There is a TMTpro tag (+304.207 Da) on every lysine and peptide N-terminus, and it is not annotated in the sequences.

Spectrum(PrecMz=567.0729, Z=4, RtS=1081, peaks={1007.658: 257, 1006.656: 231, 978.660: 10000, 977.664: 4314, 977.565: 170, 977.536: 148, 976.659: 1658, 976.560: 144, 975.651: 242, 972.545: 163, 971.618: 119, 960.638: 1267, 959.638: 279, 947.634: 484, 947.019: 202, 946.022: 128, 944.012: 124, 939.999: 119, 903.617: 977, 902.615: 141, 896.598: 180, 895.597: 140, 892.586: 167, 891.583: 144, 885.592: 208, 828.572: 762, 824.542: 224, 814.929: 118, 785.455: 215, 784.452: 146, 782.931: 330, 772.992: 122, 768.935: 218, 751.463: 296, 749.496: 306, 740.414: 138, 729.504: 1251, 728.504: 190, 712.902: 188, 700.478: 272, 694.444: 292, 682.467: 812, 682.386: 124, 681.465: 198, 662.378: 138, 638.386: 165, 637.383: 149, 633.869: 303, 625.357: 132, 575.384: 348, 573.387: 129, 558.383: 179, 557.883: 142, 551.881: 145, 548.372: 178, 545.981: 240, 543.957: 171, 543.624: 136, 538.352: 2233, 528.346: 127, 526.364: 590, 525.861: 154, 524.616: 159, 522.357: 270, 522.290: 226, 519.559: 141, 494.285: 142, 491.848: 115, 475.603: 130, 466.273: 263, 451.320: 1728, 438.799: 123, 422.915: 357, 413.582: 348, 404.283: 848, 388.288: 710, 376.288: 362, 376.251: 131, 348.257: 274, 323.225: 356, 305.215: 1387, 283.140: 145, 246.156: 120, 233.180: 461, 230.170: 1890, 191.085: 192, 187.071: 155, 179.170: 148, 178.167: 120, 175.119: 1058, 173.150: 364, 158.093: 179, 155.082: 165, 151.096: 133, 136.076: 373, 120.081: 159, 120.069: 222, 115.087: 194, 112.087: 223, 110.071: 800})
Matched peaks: 451.320 is y1; 538.352 is y2; 694.444 is y4; 633.869 is b5++; 422.915 is b5+++; 662.378 is b6++; 712.902 is b7++; 475.603 is b7+++; 524.616 is b8+++; 814.929 is b9++; 543.624 is b9+++; 438.799 is b2-NH3++; 625.357 is b5-NH3++; 112.087 is imm R-NH3; 305.215 is whole tag; 543.957 is b9+++ iso1
Call: RKEEN(deam)GTM(ox)GVSK
Probability: 45%

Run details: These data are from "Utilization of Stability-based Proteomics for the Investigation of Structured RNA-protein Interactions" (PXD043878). Species sampled: Homo sapiens. The sample: strain: LNCaP; material: nuclear lysate. Proteolysis: trypsin. How were the spectra acquired? On Orbitrap Exploris 480, using HCD.